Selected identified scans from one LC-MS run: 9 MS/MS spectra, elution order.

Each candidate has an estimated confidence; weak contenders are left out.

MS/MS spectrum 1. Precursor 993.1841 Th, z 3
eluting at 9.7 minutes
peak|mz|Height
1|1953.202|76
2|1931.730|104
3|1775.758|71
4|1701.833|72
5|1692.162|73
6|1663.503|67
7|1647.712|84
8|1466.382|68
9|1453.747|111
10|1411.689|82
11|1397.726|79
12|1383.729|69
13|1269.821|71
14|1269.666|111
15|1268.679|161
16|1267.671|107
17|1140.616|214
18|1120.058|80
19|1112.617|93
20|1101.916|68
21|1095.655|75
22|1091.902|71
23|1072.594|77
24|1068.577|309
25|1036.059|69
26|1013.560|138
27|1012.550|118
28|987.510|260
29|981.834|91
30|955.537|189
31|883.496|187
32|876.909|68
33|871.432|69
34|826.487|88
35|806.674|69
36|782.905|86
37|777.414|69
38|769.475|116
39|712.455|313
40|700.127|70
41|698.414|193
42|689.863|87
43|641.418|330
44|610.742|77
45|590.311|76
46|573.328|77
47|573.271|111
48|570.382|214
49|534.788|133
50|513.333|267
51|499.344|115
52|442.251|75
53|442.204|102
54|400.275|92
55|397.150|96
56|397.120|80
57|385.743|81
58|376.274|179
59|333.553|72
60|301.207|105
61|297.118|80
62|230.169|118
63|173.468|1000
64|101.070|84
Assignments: b5 at 641.418; b6 at 712.455; y8 at 1068.577; y2 at 513.333; b11 at 1140.616; b4 at 570.382; y4 at 698.414; b9 at 955.537; y6 at 883.496; y1 at 376.274; b12 at 1268.679; b10 13C at 1013.560; y8^2 at 534.788; b10 at 1012.550; tag ion at 230.169; b7 at 769.475; b3 at 499.344; y10 at 1267.671; b1 at 301.207; internal-GQQQ at 442.204; b2 at 400.275; b8 at 826.487; y11-NH3^2 at 689.863; Q immonium at 101.070; y9-NH3^2 at 590.311; y6^2 at 442.251
First choice: [TMT6plex]-AVVAAAGGEGQQQQGQAQGQGQGQHK[TMT6plex] at M+1 [fairly high]

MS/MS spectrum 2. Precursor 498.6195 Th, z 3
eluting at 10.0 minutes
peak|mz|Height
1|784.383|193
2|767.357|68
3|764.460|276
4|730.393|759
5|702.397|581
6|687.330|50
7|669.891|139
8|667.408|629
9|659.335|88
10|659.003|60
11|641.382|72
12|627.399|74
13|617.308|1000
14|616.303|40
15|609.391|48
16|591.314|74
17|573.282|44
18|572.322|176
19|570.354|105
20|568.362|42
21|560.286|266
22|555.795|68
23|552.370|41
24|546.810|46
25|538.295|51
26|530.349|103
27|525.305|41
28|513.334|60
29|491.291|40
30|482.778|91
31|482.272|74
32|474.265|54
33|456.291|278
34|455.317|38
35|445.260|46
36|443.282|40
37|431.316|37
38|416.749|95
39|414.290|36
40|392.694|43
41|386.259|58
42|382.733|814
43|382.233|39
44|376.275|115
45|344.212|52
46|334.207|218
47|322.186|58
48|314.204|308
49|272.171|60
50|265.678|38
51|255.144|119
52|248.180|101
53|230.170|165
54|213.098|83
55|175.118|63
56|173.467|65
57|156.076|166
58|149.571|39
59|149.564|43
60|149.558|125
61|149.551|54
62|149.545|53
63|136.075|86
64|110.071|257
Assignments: b4 at 617.308; y5^2 at 382.733; b5 at 730.393; y4 at 667.408; a5 at 702.397; y5 at 764.460; b3 at 560.286; H immonium at 110.071; y4^2 at 334.207; y1 at 156.076; tag ion at 230.170; b9^2 at 669.891; y3 at 570.354; y2 at 213.098; b8^2 at 641.382; b1 at 344.212; internal-PPK[TMT6plex]G at 609.391; b2 at 445.260; internal-PPK[TMT6plex] at 552.370; internal-PK[TMT6plex] at 455.317
First choice: [TMT6plex]-NTDGLPPK[TMT6plex]GH [high]

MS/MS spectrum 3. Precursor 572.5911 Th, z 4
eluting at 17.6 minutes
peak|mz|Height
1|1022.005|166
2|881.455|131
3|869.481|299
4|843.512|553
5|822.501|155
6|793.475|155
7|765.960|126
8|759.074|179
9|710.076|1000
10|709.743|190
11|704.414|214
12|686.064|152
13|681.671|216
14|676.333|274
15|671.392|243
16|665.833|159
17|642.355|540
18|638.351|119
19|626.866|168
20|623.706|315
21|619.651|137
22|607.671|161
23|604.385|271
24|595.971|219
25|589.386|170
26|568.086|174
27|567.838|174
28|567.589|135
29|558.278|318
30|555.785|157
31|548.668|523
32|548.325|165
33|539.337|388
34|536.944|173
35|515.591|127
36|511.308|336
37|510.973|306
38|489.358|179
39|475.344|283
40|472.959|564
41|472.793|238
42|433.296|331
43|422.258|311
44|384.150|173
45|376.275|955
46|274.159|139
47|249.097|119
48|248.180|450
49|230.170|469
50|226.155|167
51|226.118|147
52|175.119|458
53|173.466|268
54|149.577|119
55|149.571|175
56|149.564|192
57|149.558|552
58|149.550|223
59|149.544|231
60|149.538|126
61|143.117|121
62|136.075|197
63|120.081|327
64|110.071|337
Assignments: b6^3 at 472.959; y5 at 642.355; b8^3 at 548.668; tag ion at 230.170; y1 at 175.119; b7^3 13C at 511.308; b10^3 at 623.706; b7^3 at 510.973; y7 at 869.481; y9^2 at 671.392; b4^2 at 472.793; b12^3 at 704.414; parent-NH3^4 at 567.838; parent-NH3^4 13C at 568.086; b8^2 at 822.501; parent-H2O^4 at 567.589; b7^2 at 765.960
First choice: [TMT6plex]-EK[TMT6plex]LDK[TMT6plex]DNIPQLER at M+2 [fairly high]

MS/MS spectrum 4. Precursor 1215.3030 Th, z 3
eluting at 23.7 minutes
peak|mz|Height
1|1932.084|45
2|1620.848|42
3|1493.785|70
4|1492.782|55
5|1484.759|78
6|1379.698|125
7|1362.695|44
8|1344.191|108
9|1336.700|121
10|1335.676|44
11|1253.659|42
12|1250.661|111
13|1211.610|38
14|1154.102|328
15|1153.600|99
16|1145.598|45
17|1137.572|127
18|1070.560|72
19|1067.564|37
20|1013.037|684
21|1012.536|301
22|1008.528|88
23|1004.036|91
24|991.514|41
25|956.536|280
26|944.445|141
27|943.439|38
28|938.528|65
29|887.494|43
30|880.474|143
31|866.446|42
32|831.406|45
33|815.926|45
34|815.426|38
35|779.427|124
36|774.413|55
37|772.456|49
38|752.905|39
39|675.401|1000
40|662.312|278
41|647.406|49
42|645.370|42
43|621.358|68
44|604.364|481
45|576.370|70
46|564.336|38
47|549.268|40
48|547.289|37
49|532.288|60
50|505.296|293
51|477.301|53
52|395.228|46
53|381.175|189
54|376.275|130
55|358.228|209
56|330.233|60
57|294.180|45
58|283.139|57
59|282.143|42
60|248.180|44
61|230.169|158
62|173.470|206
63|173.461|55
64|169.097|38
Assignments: b4 at 675.401; y17^2 13C at 1013.037; b3 at 604.364; y20^2 at 1154.102; y17^2 at 1012.536; b2 at 505.296; b7 at 956.536; b1 at 358.228; internal-PPAD at 381.175; tag ion at 230.169; y7 at 880.474; y1 at 376.275; y9 at 1137.572; y11 at 1379.698; y6 at 779.427; b11 at 1336.700; y10 at 1250.661; y24^2 at 1344.191; y8 at 1008.528; y27^2 at 1484.759; a3 at 576.370; y12 13C at 1493.785; y4 at 621.358; b7-H2O at 938.528; internal-PPVTH at 532.288; a1 at 330.233; y12 at 1492.782; a2 at 477.301; b5 at 772.456; a4 at 647.406; internal-PPVT at 395.228; internal-PPV at 294.180; y13^2 13C at 815.926; y24-NH3^2 at 1335.676; internal-PPVTHI at 645.370; internal-PPS at 282.143; b22^2 at 1253.659; y8-NH3 at 991.514; internal-PPADPA at 549.268; y13^2 at 815.426; y3 at 564.336; internal-AP at 169.097; y21^2 at 1211.610; internal-PPSPPA at 547.289
First choice: [TMT6plex]-QFVAPPSPPADPAN[Deamidated]PPVTHIEIEQTGTGGMK[TMT6plex] at M+1 [fairly high]

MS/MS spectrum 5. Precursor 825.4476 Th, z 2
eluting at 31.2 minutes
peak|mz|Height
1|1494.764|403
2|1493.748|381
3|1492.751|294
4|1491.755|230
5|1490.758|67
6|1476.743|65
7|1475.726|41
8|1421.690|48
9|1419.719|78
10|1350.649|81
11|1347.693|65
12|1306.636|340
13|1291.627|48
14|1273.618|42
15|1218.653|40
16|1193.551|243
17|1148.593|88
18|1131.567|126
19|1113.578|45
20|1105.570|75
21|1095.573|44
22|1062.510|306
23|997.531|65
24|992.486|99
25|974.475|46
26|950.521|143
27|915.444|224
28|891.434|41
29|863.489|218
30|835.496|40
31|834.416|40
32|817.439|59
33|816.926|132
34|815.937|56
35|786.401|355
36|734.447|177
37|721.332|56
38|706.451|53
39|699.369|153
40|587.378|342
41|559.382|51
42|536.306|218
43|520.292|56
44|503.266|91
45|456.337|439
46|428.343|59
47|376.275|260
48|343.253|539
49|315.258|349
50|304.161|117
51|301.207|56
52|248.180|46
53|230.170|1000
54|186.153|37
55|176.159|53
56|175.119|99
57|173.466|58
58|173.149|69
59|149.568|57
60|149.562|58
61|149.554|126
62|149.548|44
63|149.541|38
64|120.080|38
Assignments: tag ion at 230.170; b1 at 343.253; b2 at 456.337; y4 at 786.401; a1 at 315.258; b3 at 587.378; y8 at 1306.636; y6 at 1062.510; y1 at 376.275; y7 at 1193.551; y5 at 915.444; y2 at 536.306; b5 at 863.489; b4 at 734.447; y3 at 699.369; b6 at 950.521; a2 at 428.343; parent-H2O^2 at 815.937; a4 at 706.451; a3 at 559.382; b7 at 1113.578; b7-H2O at 1095.573; b8 at 1273.618; a5 at 835.496; F immonium at 120.080
First choice: [TMT6plex]-ILMFESYC[Carbamidomethyl]K[TMT6plex] at M+1 [high]

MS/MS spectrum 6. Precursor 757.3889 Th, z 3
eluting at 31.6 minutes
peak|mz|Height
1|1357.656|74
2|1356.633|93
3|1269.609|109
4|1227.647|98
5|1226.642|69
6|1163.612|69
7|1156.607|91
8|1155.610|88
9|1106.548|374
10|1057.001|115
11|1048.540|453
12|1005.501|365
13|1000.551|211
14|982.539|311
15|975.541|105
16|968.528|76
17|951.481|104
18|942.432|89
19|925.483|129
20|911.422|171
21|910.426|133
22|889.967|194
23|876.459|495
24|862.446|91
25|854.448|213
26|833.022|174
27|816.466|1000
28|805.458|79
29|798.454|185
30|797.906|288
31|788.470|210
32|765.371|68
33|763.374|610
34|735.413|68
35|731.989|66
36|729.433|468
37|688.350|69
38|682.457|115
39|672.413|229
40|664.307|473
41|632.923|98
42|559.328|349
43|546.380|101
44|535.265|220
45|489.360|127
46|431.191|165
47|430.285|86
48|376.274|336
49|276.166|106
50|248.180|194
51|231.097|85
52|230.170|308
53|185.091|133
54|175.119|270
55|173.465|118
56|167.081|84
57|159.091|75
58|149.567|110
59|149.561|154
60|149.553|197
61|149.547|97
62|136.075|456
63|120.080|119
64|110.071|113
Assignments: b6 at 816.466; y6 at 763.374; y7 at 876.459; y5 at 664.307; b5 at 729.433; Y immonium at 136.075; y9 at 1106.548; y8 at 1005.501; b3 at 559.328; b8-H2O at 982.539; tag ion at 230.170; y1 at 175.119; b4 at 672.413; y4 at 535.265; b8 at 1000.551; a6 at 788.470; b6-H2O at 798.454; internal-SP at 185.091; y10 at 1269.609; y2 at 276.166; y11 at 1356.633; b2 at 430.285; internal-TE at 231.097; internal-SP-H2O at 167.081; b9 at 1163.612
First choice: [TMT6plex]-SIELGSPSYTELVEC[Carbamidomethyl]VTR at M+1 [high]

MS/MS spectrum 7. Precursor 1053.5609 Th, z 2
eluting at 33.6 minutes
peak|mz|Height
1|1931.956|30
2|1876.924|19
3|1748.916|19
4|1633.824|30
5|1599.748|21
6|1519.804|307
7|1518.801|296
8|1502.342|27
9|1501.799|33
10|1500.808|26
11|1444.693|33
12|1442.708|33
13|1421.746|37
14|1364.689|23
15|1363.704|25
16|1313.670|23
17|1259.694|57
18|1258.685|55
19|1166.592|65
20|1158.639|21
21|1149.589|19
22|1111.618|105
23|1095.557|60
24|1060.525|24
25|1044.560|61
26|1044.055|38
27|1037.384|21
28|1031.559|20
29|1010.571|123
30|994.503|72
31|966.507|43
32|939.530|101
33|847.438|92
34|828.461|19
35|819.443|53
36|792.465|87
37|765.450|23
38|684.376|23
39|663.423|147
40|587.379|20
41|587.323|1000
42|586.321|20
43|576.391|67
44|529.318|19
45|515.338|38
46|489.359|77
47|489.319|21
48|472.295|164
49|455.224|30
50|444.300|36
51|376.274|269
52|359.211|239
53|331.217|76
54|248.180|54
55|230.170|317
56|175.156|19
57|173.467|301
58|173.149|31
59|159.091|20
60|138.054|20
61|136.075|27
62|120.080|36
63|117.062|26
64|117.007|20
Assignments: b3 at 587.323; tag ion at 230.170; y11 13C at 1519.804; y11 at 1518.801; y1 at 376.274; b1 at 359.211; b2 at 472.295; y4 at 663.423; y7 at 1010.571; y8 at 1111.618; y6 at 939.530; b5 at 847.438; y5 at 792.465; y2 at 489.359; a1 at 331.217; b6 at 994.503; y3 at 576.391; b8 at 1166.592; parent-H2O^2 13C at 1044.560; b7 at 1095.557; y9 13C at 1259.694; y9 at 1258.685; a5 at 819.443; a6 at 966.507; parent-H2O^2 at 1044.055; y10 at 1421.746; a2 at 444.300; F immonium at 120.080; b10 at 1442.708; y12 at 1633.824; Y immonium at 136.075; b4 at 684.376; b9 at 1313.670
First choice: [TMT6plex]-ELDPYFTAFESSIK[TMT6plex] at M+1 [high]

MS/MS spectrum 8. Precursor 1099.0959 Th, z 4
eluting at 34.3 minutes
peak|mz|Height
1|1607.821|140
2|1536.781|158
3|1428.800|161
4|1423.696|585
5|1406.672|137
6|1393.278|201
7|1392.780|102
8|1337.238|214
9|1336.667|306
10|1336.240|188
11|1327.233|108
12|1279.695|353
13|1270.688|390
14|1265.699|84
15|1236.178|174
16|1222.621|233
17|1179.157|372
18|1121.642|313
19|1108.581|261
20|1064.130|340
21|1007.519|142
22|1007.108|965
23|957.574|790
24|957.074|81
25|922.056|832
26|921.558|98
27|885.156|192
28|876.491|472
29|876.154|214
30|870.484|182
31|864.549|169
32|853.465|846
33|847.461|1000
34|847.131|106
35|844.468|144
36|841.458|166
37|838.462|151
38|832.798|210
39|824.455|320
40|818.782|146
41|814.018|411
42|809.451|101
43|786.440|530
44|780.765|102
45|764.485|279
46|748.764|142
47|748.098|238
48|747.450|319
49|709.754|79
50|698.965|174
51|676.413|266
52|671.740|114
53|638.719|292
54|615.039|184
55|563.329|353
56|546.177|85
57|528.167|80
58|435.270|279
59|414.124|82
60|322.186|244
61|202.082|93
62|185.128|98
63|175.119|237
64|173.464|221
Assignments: b12^2 at 1007.108; b17^3 at 853.465; b10^2 at 922.056; b11^2 at 957.574; y12 at 1423.696; b15^3 at 786.440; y7 at 876.491; b8^2 at 814.018; b17-H2O^2 at 1270.688; b15^2 at 1179.157; b17^2 at 1279.695; y4 at 563.329; b13^2 at 1064.130; b16^3 at 824.455; y6 at 747.450; b14^2 at 1121.642; y11 at 1336.667; b11^3 at 638.719; y3 at 435.270; b7^2 at 764.485; y5 at 676.413; y9 at 1108.581; y2 at 322.186; b14^3 at 748.098; y1 at 175.119; y10 at 1222.621; b19^2 13C at 1393.278; b18^2 at 1336.240; b10^3 at 615.039; b6^2 at 698.965; b16^2 at 1236.178; b9^2 at 864.549; y13 at 1536.781; y14 at 1607.821; y12-NH3 at 1406.672; b12^3 at 671.740; b18-H2O^2 at 1327.233; b19^2 at 1392.780; internal-IA at 185.128; internal-NS at 202.082; b13^3 at 709.754
First choice: [TMT6plex]-K[TMT6plex]K[TMT6plex]PNQLMVTDAVNDDNSIIALSNNTMEALQLFR at M+2 [high]

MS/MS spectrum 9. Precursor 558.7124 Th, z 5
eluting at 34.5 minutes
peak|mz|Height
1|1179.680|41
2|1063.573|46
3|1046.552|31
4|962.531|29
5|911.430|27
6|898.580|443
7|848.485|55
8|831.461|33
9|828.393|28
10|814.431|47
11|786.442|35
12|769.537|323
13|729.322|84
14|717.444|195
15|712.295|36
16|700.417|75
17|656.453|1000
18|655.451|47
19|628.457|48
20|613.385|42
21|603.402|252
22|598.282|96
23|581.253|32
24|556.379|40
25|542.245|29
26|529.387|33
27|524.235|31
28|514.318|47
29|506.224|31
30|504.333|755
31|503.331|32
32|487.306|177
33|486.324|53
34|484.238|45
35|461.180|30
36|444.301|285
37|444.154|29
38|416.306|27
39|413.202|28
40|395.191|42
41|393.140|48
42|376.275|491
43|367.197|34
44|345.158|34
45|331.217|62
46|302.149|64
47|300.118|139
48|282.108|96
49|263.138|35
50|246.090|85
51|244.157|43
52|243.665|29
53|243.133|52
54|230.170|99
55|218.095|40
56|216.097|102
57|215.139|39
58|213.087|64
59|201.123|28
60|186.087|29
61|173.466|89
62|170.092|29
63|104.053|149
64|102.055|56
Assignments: b4 at 656.453; y2 at 504.333; y1 at 376.275; b6 at 898.580; b5 at 769.537; b2 at 444.301; y3 at 603.402; y4 at 717.444; y2-NH3 at 487.306; M immonium at 104.053; internal-PDS at 300.118; internal-TN at 216.097; tag ion at 230.170; internal-PDS-H2O at 282.108; internal-PDSLAN at 598.282; internal-NM at 246.090; y4-NH3 at 700.417; internal-PD at 213.087; b1 at 331.217; E immonium at 102.055; y5 at 848.485; y2-H2O at 486.324; internal-IE at 243.133; a4 at 628.457; y7 at 1063.573; internal-PDSLA at 484.238; y2-NH3^2 at 244.157; b9-H2O at 1179.680; internal-NM-CO at 218.095; internal-IE-CO at 215.139; internal-NMV at 345.158; y5-NH3 at 831.461; a3 at 529.387; y7-NH3 at 1046.552; internal-TNMN at 461.180; y6 at 962.531; internal-AN at 186.087; internal-SL at 201.123; internal-PDSL at 413.202; a2 at 416.306
First choice: [TMT6plex]-TILVIEPDSLANMVTNMNVQK[TMT6plex] at M+1 [fairly high]

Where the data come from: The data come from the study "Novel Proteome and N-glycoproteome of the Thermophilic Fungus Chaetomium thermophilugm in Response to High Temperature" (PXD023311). Sample organism: Thermochaetoides thermophila. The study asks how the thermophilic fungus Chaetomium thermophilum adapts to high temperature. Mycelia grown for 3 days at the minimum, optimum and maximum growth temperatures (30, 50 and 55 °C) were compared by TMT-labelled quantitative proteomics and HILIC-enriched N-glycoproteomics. The sample: strain: CGMCC 3.17990; material: mycelium; medium: CCM medium; time: 3 days growth; temperature: 30, 50 and 55 °C mixed in one TMT set; fraction: 1. The digest was prepared with trypsin. How were the spectra acquired? On Q Exactive Plus, using HCD.